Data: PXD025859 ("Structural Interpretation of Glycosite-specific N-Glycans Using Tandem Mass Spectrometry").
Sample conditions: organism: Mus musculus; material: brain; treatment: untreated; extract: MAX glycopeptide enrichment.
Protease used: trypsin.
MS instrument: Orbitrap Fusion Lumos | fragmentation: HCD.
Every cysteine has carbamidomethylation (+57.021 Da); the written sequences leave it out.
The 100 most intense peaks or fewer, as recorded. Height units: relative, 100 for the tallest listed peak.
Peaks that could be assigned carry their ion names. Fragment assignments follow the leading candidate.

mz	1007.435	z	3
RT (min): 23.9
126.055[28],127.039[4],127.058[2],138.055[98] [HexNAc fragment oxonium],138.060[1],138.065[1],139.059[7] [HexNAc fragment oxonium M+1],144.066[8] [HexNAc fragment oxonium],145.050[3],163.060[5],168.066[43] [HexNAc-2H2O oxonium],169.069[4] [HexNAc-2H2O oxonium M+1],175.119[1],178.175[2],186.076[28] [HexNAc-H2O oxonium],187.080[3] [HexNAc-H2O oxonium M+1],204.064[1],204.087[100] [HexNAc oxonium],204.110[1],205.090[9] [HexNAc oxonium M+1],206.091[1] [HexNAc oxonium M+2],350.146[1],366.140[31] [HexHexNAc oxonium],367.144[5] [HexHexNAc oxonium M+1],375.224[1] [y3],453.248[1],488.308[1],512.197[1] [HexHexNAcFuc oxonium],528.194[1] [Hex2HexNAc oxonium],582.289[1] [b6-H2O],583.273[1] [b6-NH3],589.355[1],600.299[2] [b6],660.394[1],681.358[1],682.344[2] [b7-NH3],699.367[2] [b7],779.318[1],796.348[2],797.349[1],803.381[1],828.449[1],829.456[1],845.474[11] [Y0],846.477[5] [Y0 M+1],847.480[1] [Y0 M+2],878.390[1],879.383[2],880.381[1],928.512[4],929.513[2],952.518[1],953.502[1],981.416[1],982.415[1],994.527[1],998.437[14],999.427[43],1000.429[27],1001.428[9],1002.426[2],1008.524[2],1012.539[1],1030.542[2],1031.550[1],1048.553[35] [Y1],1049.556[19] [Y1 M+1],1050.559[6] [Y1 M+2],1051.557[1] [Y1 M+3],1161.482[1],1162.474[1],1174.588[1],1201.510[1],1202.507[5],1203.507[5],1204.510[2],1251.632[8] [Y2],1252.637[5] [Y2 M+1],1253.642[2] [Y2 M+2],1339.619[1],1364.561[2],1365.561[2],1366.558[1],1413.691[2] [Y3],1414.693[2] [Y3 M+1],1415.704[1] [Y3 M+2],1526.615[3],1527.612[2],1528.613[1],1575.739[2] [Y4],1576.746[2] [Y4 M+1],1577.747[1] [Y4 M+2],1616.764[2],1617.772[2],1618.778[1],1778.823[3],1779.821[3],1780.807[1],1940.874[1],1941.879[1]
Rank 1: AN[Glycan:HexNAc6Hex5Fuc1]ATIEVK [90%]
Modifications: an N-glycan of composition HexNAc6Hex5Fuc1 on N2 | Monoisotopic mass: 3019.2637 Da | Matched intensity: 67% | Bond coverage: 3 of 7 | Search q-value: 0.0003 | Residues the ladder does not order: A1-I5